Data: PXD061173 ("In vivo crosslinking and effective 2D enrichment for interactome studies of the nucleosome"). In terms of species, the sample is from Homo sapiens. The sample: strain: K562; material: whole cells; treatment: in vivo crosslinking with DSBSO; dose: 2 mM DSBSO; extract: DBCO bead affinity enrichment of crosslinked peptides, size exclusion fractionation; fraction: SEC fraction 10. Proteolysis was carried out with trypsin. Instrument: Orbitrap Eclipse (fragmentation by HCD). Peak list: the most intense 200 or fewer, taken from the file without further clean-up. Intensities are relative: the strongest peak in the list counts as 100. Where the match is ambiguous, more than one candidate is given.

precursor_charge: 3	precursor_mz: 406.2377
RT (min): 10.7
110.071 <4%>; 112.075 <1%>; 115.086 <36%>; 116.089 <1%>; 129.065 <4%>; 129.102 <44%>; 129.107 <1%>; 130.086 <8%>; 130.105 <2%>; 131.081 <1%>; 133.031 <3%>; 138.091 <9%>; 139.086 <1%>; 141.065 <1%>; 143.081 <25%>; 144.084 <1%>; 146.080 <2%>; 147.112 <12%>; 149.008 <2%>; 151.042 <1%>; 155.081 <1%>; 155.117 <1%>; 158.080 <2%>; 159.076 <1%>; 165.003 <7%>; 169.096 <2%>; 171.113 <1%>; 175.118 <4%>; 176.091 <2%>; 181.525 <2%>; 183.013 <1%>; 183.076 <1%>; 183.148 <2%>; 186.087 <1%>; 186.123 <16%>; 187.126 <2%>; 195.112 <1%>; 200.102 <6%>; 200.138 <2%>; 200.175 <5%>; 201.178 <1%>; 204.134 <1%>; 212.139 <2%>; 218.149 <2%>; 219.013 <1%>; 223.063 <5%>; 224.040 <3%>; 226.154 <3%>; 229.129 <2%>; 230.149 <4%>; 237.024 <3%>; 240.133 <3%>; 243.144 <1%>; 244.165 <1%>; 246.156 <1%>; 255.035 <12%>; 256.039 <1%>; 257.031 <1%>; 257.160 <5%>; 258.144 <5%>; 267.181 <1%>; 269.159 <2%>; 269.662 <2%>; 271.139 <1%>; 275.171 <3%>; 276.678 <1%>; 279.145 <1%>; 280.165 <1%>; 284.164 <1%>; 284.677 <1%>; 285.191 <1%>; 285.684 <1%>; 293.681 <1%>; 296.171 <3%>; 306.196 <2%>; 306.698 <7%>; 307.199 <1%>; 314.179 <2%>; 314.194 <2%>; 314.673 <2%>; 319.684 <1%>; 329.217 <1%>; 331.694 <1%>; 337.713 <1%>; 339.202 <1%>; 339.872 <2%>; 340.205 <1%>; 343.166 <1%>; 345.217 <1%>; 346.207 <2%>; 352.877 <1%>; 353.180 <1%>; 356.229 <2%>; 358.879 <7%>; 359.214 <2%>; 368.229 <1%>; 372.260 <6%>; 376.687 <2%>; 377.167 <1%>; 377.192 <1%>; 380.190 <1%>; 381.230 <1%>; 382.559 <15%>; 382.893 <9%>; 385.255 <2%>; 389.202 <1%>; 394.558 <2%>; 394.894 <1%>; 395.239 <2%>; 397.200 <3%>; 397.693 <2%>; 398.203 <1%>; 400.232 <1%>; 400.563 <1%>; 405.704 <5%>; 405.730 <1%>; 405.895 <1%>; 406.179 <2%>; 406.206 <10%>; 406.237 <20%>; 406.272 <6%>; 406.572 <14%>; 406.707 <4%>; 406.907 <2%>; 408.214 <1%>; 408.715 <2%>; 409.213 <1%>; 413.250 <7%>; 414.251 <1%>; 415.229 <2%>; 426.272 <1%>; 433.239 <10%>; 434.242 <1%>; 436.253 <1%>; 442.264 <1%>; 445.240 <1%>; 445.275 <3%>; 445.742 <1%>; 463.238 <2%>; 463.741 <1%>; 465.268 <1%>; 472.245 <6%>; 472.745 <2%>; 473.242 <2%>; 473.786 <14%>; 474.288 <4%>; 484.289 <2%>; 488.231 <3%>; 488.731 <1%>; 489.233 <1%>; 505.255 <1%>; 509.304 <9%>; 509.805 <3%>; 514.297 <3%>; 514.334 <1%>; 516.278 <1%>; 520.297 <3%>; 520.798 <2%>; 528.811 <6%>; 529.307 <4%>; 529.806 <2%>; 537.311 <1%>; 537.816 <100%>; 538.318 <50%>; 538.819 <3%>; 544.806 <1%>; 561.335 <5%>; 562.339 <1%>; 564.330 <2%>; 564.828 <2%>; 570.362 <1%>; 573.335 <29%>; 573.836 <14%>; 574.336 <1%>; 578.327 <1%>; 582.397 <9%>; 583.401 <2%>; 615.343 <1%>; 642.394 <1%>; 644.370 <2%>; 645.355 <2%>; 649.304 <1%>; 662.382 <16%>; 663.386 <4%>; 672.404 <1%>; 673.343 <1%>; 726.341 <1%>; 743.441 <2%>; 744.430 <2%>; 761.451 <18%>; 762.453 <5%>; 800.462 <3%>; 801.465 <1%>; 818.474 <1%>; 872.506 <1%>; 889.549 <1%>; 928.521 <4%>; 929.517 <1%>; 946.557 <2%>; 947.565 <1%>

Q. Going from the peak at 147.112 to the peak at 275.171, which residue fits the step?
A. The residue mass of glutamine (Q) is 128.059, which matches the gap of 128.059.

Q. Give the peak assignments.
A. 147.112: y1 +K, 275.171: y2 +Q, 138.091: y2^2, 346.207: y3 +A, 433.239: y4 +S, 561.335: y5 +K, 662.382: y6 +T, 331.694: y6^2, 761.451: y7 +V, 381.230: y7^2, 889.549: y8 +K, 445.275: y8^2, 946.557: y9 +G, 473.786: y9^2, 509.304: y10^2 +A, 339.872: y10^3, 537.816: y11^2 +G, 358.879: y11^3, 573.335: y12^2 +A, 382.559: y12^3, 143.081: b2 +AA, 200.102: b3 +G, 271.139: b4 +A, 436.253: b10^2, 129.102: y1-H2O, 130.086: y1-NH3, 257.160: y2-H2O, 258.144: y2-NH3, 415.229: y4-H2O, 644.370: y6-H2O, 645.355: y6-NH3, 743.441: y7-H2O, 744.430: y7-NH3, 465.268: y9-NH3^2, 528.811: y11-H2O^2, 564.330: y12-H2O^2, 537.311: b7-H2O, 269.159: b7-H2O^2, 319.684: b8-H2O^2, 115.086: a2, 243.144: a4, 400.232: prec-H2O^3, 400.563: prec-NH3^3, 406.237: prec^3, 129.065: internal AG, 131.081: internal SA-CO, 141.065: internal SA-H2O, 159.076: internal SA, 186.087: internal GAG, 186.123: internal GK, 212.139: internal TK-H2O, 230.149: internal TK, 285.191: internal GKV, 314.179: internal GAGK, 329.217: internal KVT, 356.229: internal AGKV, 116.089: a2 isotope, 130.105: y1-H2O isotope, 144.084: b2 isotope, 187.126: internal GK isotope, 340.205: y10^3 isotope, 359.214: y11^3 isotope, 382.893: y12^3 isotope, 406.572: prec^3 isotope, 406.907: prec^3 2nd isotope, 434.242: y4 isotope, 474.288: y9^2 isotope, 509.805: y10^2 isotope, 529.307: y11-H2O^2 isotope, 529.806: y11-H2O^2 2nd isotope, 538.318: y11^2 isotope, 538.819: y11^2 2nd isotope, 562.339: y5 isotope, 564.828: y12-H2O^2 isotope, 573.836: y12^2 isotope, 574.336: y12^2 2nd isotope, 663.386: y6 isotope, 762.453: y7 isotope, 947.565: y9 isotope

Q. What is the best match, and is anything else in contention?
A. AAGAGKVTKSAQK, 0.99